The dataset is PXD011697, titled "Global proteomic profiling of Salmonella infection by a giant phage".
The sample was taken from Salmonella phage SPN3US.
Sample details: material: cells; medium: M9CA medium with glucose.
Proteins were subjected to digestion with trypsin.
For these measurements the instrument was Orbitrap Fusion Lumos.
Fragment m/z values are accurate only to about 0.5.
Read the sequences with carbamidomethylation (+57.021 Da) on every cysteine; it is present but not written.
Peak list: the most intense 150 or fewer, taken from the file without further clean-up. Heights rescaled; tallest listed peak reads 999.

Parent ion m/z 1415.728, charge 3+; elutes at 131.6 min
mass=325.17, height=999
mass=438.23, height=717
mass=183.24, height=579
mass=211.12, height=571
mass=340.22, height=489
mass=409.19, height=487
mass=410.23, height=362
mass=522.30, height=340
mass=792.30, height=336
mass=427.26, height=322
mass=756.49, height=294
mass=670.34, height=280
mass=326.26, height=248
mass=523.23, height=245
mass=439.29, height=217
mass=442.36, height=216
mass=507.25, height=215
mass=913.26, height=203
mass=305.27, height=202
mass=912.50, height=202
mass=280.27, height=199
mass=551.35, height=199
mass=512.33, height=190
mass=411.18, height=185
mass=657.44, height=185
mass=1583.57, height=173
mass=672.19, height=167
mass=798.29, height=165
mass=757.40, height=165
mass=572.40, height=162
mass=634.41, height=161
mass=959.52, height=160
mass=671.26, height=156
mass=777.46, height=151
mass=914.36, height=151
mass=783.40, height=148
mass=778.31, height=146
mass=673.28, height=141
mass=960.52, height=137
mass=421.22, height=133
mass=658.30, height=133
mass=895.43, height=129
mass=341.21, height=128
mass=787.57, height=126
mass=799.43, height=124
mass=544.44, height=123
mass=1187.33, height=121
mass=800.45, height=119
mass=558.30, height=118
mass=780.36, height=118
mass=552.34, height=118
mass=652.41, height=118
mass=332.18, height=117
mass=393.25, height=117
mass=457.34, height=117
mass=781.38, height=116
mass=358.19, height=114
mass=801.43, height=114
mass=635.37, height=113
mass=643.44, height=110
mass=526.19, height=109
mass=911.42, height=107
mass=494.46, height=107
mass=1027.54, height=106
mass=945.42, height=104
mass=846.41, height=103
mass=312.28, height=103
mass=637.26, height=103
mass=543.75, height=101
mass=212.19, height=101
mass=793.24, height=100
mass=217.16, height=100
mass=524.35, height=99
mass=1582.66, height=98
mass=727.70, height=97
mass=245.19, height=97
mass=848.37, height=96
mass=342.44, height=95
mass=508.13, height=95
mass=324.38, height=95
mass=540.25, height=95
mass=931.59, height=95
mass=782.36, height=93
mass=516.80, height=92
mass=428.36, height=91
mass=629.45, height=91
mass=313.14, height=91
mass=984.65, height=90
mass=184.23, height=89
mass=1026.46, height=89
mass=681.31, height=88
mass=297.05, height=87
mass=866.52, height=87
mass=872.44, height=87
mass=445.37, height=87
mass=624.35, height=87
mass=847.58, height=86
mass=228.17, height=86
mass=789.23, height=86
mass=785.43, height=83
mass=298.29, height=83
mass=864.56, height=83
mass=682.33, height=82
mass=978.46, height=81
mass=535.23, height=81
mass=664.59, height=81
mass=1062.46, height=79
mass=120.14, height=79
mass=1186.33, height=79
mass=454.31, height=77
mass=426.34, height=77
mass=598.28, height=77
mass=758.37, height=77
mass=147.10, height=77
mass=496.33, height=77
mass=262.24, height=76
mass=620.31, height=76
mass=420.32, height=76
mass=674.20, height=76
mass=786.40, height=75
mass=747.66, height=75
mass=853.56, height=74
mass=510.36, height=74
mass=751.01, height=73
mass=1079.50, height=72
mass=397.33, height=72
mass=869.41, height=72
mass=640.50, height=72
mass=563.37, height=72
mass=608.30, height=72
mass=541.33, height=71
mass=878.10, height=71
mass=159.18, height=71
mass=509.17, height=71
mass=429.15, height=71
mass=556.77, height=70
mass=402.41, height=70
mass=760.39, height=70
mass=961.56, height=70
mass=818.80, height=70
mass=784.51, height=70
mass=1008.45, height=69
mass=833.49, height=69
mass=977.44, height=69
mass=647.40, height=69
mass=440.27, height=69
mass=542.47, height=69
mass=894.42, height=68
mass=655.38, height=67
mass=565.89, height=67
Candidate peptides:
* LVSPFLVDDNGTTLTLPINIPLESIPLWCDIQYSDGTK: fairly confident, 90%
PTMs: only the fixed ones | Elemental formula: C193H302N44O61S | Calculated mass: 4244.1603 Da | Explained intensity: 16% | Bonds covered: 13 of 37 | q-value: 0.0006 | From protein: Putative virion structural protein 26 (SPN3US_0259, G5DF02) | Position in protein: 219-256 | Species: Salmonella phage | Residues whose order the peaks leave open: L1-P4, D8-I25, P26-C29, G36-T37
Interpreted peaks: 792.30 y(13) 2+ | 756.49 b(7) | 670.34 y(6) | 507.25 y(5) | 305.27 y(3) | 657.44 b(6) | 798.29 y(7) | 757.40 b(7) M+1 | 671.26 y(6) M+1 | 544.44 b(5) | 780.36 y(7)-H2O | 911.42 y(8) | 1582.66 y(13) | 508.13 y(5) M+1 | 629.45 a(6) | 1026.46 y(9) | 120.14 imm. F | 147.10 y(1) | 420.32 y(4) | 853.56 b(8)-H2O | 397.33 b(4) | 159.18 imm. W | 1008.45 y(9)-H2O | 894.42 y(8)-NH3